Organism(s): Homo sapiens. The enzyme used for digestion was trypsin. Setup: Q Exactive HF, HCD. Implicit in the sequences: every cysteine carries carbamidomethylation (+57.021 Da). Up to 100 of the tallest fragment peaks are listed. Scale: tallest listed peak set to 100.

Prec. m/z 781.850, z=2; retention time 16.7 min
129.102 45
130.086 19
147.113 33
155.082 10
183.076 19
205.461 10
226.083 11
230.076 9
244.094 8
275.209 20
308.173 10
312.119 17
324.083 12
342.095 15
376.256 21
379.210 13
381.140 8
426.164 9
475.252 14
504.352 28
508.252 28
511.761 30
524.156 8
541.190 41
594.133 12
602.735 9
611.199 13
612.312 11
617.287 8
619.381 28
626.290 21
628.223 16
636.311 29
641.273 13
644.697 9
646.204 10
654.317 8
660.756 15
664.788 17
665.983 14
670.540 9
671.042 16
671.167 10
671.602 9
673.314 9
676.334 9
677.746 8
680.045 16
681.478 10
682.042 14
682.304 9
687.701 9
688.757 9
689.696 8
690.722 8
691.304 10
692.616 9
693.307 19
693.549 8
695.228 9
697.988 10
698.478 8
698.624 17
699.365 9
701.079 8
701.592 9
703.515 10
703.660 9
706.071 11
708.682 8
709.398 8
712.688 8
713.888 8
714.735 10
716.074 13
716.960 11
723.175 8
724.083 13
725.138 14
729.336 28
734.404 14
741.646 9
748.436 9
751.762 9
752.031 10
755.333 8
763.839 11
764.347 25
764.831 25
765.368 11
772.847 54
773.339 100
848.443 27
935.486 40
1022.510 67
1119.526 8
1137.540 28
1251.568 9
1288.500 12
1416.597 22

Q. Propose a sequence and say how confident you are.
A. [Gln->pyro-Glu]-QAENDSSNDDKTKK (almost certain, 99%)

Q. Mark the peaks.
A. 773.339: precursor-NH3^2+ | 1022.510: y9 | 772.847: precursor-H2O^2+ | 129.102: y1-H2O | 541.190: b5 | 935.486: y8 | 147.113: y1 | 511.761: y9^2+ | 619.381: y5 | 504.352: y4 | 1137.540: y10 | 848.443: y7 | 1416.597: b13 | 626.290: y11^2+ | 376.256: y3 | 275.209: y2 | 130.086: y1-NH3 | 183.076: b2 | 312.119: b3 | 628.223: b6 | 734.404: y6 | 611.199: b6-NH3 | 1288.500: b12 | 226.083: internal EN-H2O | 155.082: a2 | 426.164: b4 | 1251.568: y11 | 230.076: internal ND | 682.304: y12-NH3^2+ | 617.287: y11-H2O^2+ | 244.094: internal EN | 1119.526: y10-H2O | 524.156: b5-NH3

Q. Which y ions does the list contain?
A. y1, y2, y3, y4, y5, y6, y7, y8, y9, y10 and y11.

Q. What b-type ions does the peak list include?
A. b2, b3, b4, b5, b6, b12 and b13.